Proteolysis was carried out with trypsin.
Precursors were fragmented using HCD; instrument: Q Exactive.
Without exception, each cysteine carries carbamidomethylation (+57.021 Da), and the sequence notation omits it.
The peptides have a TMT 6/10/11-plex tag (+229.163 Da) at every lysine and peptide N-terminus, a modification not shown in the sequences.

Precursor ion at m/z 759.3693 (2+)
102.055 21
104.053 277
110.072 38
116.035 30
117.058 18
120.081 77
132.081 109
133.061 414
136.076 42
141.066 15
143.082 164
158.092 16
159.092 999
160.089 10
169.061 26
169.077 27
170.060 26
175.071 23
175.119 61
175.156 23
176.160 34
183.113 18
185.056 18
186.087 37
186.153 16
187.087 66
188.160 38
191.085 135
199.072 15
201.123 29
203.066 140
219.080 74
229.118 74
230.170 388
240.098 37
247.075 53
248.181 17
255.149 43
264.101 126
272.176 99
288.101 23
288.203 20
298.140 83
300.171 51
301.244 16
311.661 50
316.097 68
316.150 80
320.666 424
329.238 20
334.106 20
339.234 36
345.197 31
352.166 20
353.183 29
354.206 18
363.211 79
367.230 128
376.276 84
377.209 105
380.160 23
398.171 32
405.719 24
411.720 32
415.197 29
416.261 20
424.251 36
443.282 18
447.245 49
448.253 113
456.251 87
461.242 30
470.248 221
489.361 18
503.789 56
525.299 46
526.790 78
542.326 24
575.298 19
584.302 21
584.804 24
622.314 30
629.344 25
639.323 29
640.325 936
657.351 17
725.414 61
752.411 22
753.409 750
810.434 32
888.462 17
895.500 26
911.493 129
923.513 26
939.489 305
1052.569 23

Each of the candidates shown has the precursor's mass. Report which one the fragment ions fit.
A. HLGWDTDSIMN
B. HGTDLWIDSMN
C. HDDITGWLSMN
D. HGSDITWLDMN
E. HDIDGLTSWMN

Candidate B, HGTDLWIDSMN. Matched ions (b and y): 5 for A, 13 for B, 4 for C, 4 for D and 3 for E.

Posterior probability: 99%
Peak identities: 133.061 = y1 | 264.101 = y2 | 367.230 = b1 | 424.251 = b2 | 525.299 = b3 | 640.325 = b4 | 753.409 = b5 | 377.209 = b5 2+ | 939.489 = b6 | 470.248 = b6 2+ | 1052.569 = b7 | 526.790 = b7 2+ | 584.302 = b8 2+ | 116.035 = y1-NH3 | 247.075 = y2-NH3 | 334.106 = y3-NH3 | 622.314 = b4-H2O | 461.242 = b6-H2O 2+ | 575.298 = b8-H2O 2+ | 339.234 = a1 | 725.414 = a5 | 911.493 = a6 | 175.071 = int DS-CO | 185.056 = int DS-H2O | 191.085 = int SM-CO | 201.123 = int DL-CO | 203.066 = int DS | 219.080 = int SM | 229.118 = int DL | 272.176 = int LW-CO | 298.140 = int IDS-H2O | 300.171 = int LW | 316.150 = int IDS | 415.197 = int DLW | 104.053 = immonium M | 110.072 = immonium H | 159.092 = immonium W | 230.170 = whole tag | 584.804 = b8 2+ M+1